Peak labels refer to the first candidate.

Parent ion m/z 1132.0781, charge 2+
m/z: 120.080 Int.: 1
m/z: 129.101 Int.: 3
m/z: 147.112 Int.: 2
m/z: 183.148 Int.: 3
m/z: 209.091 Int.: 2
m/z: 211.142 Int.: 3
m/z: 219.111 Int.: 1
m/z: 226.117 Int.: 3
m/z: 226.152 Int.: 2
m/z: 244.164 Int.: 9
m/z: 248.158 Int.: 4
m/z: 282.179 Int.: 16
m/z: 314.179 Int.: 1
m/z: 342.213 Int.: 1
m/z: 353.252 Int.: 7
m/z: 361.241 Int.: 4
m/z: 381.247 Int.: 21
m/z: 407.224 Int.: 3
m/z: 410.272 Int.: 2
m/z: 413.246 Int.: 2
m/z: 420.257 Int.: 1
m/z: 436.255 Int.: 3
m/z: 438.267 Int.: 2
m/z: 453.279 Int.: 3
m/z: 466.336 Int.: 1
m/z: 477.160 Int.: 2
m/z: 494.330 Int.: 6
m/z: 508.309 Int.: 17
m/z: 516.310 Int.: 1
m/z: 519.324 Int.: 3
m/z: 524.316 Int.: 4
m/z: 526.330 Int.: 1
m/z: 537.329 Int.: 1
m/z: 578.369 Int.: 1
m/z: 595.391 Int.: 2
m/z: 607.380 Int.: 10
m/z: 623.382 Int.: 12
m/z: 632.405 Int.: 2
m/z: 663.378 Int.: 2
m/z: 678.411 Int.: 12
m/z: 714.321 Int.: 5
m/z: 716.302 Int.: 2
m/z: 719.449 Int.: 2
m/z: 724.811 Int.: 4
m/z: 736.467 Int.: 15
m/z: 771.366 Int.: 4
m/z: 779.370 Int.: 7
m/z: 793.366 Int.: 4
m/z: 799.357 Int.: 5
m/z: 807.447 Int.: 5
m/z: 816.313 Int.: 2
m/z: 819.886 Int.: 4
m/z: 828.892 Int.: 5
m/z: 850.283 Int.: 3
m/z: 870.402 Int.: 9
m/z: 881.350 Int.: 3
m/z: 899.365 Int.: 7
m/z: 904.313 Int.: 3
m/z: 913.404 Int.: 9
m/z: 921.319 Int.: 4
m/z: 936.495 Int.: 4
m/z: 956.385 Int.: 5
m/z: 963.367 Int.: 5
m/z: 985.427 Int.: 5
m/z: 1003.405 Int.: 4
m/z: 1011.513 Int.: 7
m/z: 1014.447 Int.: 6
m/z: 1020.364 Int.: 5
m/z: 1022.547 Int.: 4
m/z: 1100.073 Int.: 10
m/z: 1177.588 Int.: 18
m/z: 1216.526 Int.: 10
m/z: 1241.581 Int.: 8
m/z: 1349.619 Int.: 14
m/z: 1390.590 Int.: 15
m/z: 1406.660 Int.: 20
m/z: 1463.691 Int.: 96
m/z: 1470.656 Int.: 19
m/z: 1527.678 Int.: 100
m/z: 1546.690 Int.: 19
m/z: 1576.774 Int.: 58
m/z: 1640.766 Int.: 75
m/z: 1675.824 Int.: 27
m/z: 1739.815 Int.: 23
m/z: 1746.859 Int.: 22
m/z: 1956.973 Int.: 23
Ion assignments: {"120.08": "immonium F", "129.10": "y1-H2O", "147.11": "y1", "226.12": "b2-NH3", "248.16": "y2", "282.18": "int. PIA", "361.24": "y3", "381.25": "int. PIAV", "410.27": "int. KPIA", "436.26": "b4-NH3", "453.28": "b4", "477.16": "int. AM[Oxidation]EE", "494.33": "int. PIAVI", "508.31": "y4", "524.32": "b5", "595.39": "a6", "607.38": "y5", "623.38": "b6", "678.41": "y6", "736.47": "b7", "793.37": "b16²⁺", "807.45": "y7", "819.89": "b17-H2O²⁺", "828.89": "b17²⁺", "936.50": "y8", "1022.55": "b11", "1100.07": "p-CH4SO²⁺", "1406.66": "y14-CH4SO", "1463.69": "y15-CH4SO", "1470.66": "y14", "1527.68": "y15", "1576.77": "y16-CH4SO", "1640.77": "y16"}
Match: NKPIAVIGGGDSAM[Oxidation]EEAVFLTK
Certainty: 0.99
PTMs: oxidation on M14
Precursor mass error: -6.6 ppm
Cleavages seen: 14 of 21
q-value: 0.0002
Protein match: Thioredoxin reductase (PPAR00522_LOCUS14287, A0A7S0V3V0)
Measured neutral mass: 2262.142 Da

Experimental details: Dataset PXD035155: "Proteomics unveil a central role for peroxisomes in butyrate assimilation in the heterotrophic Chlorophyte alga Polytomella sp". Sample: Polytomella sp. SAG 198.80. The sample: strain: SAG 198.80; material: cells; medium: HAP medium with acetate (1 gC/L); time: exponential growth phase. Digestion protease: trypsin. MS/MS acquired on Q Exactive HF.